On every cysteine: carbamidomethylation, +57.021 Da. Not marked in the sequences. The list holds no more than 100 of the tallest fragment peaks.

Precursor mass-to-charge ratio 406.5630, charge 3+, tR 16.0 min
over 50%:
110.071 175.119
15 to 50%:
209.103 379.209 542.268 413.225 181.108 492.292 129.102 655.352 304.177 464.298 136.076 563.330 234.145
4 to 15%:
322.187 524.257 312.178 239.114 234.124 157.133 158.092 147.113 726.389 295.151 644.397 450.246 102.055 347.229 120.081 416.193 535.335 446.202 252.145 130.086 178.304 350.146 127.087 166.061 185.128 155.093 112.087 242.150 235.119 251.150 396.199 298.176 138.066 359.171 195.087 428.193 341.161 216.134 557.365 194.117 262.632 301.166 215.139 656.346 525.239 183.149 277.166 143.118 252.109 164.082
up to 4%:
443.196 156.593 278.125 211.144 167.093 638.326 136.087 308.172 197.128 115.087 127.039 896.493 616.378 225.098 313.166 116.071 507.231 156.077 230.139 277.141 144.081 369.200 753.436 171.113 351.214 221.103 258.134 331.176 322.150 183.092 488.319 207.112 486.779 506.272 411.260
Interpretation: HAIGIALETHR
Certainty: confident
Modified residues: none
Chemical formula: C53H88N18O15
Error: -0.4 ppm
Explained intensity: 63%
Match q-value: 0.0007
Source protein: 26S proteasome non-ATPase regulatory subunit 1 (O3P69_005258, A0AAW0U7H2)
Residues: 144-154
Organism: Scylla paramamosain
Order taken from the database: H1-A2
Interpreted peaks:
110.071  immonium H
175.119  y1
209.103  b2
379.209  b4
542.268  y4
413.225  y3
181.108  a2
492.292  b5
655.352  y5
304.177  b3-H2O
464.298  a5
563.330  b6
322.187  b3
524.257  y4-H2O
312.178  y2
239.114  int(TH)
157.133  int(AI-CO)
158.092  y1-NH3
726.389  y6
295.151  y2-NH3
102.055  immonium E
535.335  a6
185.128  int(AI)
112.087  immonium R-NH3
242.150  int(AIG)
396.199  y3-NH3
262.632  y4-H2O^2+
525.239  y4-NH3
143.118  int(IG-CO)
156.593  y2^2+
638.326  y5-NH3
896.493  y8
171.113  int(IG)
351.214  a4
221.103  int(TH-H2O)

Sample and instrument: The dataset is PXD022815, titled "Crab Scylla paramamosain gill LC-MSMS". Species sampled: Scylla paramamosain. The proteins underwent trypsin digestion. Tandem mass spectra were obtained on Orbitrap Fusion Lumos by means of HCD fragmentation.